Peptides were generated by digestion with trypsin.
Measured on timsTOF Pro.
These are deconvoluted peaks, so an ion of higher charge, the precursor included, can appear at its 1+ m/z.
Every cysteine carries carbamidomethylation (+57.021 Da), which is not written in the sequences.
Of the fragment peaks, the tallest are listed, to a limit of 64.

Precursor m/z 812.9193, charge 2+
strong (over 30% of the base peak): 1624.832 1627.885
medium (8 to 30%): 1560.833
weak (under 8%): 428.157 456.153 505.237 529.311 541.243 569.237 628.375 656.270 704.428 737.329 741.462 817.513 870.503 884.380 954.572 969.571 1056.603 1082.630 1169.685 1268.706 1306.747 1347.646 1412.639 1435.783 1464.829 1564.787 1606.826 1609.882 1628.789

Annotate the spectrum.
m/z 529.311: y5
m/z 628.375: y6 +V
m/z 741.462: y7 +L
m/z 870.503: y8 +E
m/z 969.571: y9 +V
m/z 1056.603: y10 +S
m/z 1169.685: y11 +L
m/z 1306.747: y12 +H
m/z 1435.783: y13 +E
m/z 456.153: b3 +[+42.0106]-M[+15.9949]EH
m/z 569.237: b4 +L
m/z 656.270: b5 +S
m/z 884.380: b7 +VE
m/z 505.237: b4-CH4SO
m/z 737.329: b6-H2O
m/z 428.157: a3
m/z 541.243: a4
m/z 1624.832: parent

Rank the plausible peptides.
[+42.0106]-M[+15.9949]EHLSVELVSGPLR
Assignment confidence: 99%

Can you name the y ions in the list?
y5, y6, y7, y8, y9, y10, y11, y12 and y13.

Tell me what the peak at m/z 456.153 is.
m/z 456.153 corresponds to b3, i.e. the first 3 residues (MEH), charge 1+.

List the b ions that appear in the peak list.
b3, b4, b5 and b7.

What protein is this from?
Midasin (Mdn1, A2ANY6), residues 1 to 14.